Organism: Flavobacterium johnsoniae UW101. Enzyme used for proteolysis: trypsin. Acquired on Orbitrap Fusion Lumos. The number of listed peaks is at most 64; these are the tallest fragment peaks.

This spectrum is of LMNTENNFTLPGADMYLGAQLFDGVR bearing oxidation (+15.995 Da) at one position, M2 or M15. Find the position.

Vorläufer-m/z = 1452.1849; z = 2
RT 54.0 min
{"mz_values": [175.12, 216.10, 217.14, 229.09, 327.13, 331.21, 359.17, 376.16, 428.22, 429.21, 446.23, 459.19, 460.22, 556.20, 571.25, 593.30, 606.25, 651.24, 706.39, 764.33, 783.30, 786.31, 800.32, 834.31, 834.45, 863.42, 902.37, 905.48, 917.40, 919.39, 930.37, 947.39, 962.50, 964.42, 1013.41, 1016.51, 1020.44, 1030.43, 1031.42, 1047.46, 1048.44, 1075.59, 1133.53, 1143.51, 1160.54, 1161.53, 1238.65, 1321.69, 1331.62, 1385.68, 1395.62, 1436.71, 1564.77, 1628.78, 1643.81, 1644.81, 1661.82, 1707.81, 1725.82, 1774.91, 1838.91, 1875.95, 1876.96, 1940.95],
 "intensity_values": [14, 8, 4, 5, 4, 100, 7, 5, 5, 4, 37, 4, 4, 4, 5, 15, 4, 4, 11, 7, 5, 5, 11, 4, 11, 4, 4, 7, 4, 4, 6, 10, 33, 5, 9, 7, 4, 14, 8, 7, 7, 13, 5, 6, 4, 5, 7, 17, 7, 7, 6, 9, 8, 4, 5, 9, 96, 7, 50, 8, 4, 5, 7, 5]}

M15 is the modified position, so the peptide reads LMNTENNFTLPGADM(ox)YLGAQLFDGVR. Placement on M15 fits b3+ at 359.17, y12+ at 1385.68 and y16+ at 1725.82; placement on M2 does not.

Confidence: confident, 99%
Labelled peaks:
y1+ +R 175.12
y3+ +GV 331.21
y4+ +D 446.23
y5+ +F 593.30
y6+ +L 706.39
y7+ +Q 834.45
y8+ +A 905.48
y9+ +G 962.50
y10+ +L 1075.59
y11+ +Y 1238.65
y12+ +M(ox) 1385.68
y15+ +GAD 1628.78
y16+ +P 1725.82
y16++ 863.42
y17+ +L 1838.91
b3+ +LMN 359.17
b4+ +T 460.22
b8+ 964.42
y4-H2O+ 428.22
y4-NH3+ 429.21
y12-CH4SO+ 1321.69
y13-CH4SO+ 1436.71
y15-CH4SO+ 1564.77
y16-CH4SO+ 1661.82
y16-H2O+ 1707.81
y17-CH4SO+ 1774.91
y18-CH4SO+ 1875.95
b5-H2O+ 571.25
b7-NH3+ 800.32
b8-NH3+ 947.39
b9-H2O+ 1047.46
b9-NH3+ 1048.44
b10-H2O+ 1160.54
b10-NH3+ 1161.53
a2+ 217.14
int NT 216.10
int NN 229.09
int NNF 376.16
int NTEN 459.19
int PGADM(ox)Y 651.24
y18-CH4SO+ iso1 1876.96